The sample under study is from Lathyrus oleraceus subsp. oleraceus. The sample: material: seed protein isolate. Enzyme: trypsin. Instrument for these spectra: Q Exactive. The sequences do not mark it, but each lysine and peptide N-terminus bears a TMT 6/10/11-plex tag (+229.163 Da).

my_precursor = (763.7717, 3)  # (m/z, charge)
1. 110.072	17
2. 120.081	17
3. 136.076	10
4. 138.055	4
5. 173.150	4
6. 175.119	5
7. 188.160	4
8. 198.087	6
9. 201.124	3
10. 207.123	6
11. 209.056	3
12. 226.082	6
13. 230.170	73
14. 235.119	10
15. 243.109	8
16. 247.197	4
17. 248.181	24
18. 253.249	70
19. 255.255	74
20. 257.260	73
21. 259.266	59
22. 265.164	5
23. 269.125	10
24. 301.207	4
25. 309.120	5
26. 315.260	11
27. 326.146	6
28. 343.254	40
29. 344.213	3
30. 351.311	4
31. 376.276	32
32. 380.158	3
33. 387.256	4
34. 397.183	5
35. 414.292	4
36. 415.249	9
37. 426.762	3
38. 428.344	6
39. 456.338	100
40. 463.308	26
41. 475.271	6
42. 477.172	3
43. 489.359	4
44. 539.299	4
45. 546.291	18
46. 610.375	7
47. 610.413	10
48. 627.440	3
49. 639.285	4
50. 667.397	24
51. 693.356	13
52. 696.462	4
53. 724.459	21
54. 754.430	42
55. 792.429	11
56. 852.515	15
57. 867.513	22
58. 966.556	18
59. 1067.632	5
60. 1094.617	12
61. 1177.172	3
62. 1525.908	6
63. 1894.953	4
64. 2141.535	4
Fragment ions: 120.081 immonium F; 230.170 tag ion; 269.125 int PGN; 315.260 a1+; 343.254 b1+; 376.276 y1+; 397.183 int PGNQ; 428.344 a2+; 456.338 b2+; 463.308 y2+; 610.375 y3+; 610.413 b4+; 639.285 int PGNQNQ; 667.397 y4+; 696.462 a5+; 724.459 b5+; 754.430 y5+; 852.515 b6+; 867.513 y6+; 966.556 b7+; 1067.632 y8+; 1094.617 b8+
Proposed peptides:
* LLPGNQNQQSILSGFSK (prob. 99%)
Molecular formula: C96[13C]8H171N25[15N]2O30; Mass error: +1.7 ppm; Protein: Cupin type-1 domain-containing protein (KIW84_050649, A0A9D4WKG1); Position in protein: 163-179; Organism: Pisum sativum